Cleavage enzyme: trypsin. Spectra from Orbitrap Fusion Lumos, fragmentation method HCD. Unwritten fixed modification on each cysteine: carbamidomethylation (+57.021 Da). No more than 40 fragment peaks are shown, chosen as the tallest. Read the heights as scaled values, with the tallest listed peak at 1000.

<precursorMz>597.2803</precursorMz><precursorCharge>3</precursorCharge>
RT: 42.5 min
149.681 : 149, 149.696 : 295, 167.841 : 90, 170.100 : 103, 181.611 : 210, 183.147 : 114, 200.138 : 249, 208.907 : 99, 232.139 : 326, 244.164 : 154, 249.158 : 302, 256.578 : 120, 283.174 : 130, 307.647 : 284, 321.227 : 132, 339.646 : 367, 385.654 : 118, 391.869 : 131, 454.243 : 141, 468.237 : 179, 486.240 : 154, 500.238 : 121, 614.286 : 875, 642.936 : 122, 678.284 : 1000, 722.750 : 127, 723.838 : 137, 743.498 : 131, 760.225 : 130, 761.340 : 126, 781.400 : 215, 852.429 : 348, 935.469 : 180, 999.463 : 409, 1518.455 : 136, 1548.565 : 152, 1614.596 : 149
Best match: FTQHGPLAM[+15.9949]LPM[+15.9949]SDGR (90%)
Modified residues: oxidation on M9 and oxidation on M12
Molecular formula: C76H120N22O24S2
Mass error: -5.4 ppm
Share of listed intensity explained: 50%
Backbone bonds with an ion: 5 of 15
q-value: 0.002
Residues whose order the peaks leave open: F1-L7, P11-D14, G15-R16
Matched peaks: 232.139 (y2 +GR) | 678.284 (y6) | 339.646 (y6(2+)) | 781.400 (b7) | 852.429 (b8 +A) | 999.463 (b9 +M[+15.9949]) | 500.238 (b9(2+)) | 614.286 (y6-CH4SO) | 307.647 (y6-CH4SO(2+)) | 935.469 (b9-CH4SO)